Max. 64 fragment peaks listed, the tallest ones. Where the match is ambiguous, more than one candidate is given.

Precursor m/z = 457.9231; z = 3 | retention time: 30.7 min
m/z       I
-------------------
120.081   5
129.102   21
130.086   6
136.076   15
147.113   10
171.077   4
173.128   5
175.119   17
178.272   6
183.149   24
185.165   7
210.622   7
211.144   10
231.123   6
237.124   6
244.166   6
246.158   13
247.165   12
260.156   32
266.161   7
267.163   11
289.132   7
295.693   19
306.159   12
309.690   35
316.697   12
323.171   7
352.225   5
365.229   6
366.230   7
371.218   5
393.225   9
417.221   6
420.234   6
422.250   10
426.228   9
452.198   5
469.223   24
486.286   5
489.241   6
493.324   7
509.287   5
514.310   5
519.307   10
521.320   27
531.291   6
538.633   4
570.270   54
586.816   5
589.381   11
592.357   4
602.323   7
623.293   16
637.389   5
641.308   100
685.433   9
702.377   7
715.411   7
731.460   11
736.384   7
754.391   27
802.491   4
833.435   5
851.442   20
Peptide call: KHGVVPLATYMR
Assignment confidence: very strong, 99%
Elemental formula: C62H102N18O15S
Share of listed intensity explained: 60%
Backbone bonds with an ion: 9 of 11
Organism: Mus musculus
Neutral mass: 1370.747 Da
Order not shown by the fragments: K1-H2, G3-V4
Ion assignments: {"136.076": "imm Y", "175.119": "y1", "183.149": "int(PL-CO)", "211.144": "int(PL)", "266.161": "b2", "289.132": "y2-NH3", "306.159": "y2", "309.690": "b6 2+", "366.230": "b7 2+", "393.225": "int(HGVV)", "417.221": "y7-H2O 2+", "422.250": "b4", "426.228": "y7 2+", "452.198": "y3-NH3", "469.223": "y3", "493.324": "a5", "521.320": "b5", "570.270": "y4", "623.293": "y5-H2O", "641.308": "y5", "731.460": "b7", "736.384": "y6-H2O", "754.391": "y6", "802.491": "b8", "833.435": "y7-H2O", "851.442": "y7"}

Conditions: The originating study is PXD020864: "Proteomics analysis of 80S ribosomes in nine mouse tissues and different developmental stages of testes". The sample is from Mus musculus. 80S monosomes isolated; proteins extracted in urea buffer, trypsin digested, desalted on tC18 Sep-Pak; nanoLC (Easy-nLC 1200, PepMap C18 trap and 25 cm analytical column) coupled to Orbitrap Fusion Lumos. Conditions of this sample: material: kidney; time: adult; extract: 80S ribosome (monosome) proteins. The proteins were cleaved with trypsin. Spectra were recorded on Orbitrap Fusion Lumos using HCD fragmentation.